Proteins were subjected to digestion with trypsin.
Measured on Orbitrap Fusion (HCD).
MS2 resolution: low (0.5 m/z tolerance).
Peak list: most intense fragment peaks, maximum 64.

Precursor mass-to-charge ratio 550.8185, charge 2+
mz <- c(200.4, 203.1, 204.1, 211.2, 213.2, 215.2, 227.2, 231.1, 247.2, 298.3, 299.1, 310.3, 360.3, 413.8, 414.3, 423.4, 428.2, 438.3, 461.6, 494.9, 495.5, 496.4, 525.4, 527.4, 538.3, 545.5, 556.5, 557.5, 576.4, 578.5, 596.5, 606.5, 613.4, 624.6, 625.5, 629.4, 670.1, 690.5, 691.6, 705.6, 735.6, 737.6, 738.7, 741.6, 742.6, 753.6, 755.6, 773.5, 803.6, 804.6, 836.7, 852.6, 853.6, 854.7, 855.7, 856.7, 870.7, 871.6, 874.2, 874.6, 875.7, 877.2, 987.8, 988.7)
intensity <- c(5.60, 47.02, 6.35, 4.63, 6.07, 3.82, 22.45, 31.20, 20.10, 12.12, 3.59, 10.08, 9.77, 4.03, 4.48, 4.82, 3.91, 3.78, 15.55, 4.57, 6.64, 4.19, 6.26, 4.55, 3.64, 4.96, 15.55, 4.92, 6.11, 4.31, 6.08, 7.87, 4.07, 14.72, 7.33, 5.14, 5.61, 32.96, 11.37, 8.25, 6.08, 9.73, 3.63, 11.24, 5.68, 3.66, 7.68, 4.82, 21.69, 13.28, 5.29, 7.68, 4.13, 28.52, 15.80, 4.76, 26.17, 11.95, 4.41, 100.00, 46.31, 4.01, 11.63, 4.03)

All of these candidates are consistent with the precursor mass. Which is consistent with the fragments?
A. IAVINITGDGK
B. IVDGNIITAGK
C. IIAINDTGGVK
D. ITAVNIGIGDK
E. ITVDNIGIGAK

C.

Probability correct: 0.99
Interpreted peaks:
- 227.2: b2
- 231.1: y5(2+)
- 298.3: b3
- 360.3: y4
- 461.6: y5
- 525.4: b5
- 576.4: y6
- 690.5: y7
- 691.6: y7+i
- 741.6: b7
- 742.6: b7+i
- 803.6: y8
- 804.6: y8+i
- 874.6: y9
- 875.7: y9+i
- 987.8: y10
- 988.7: y10+i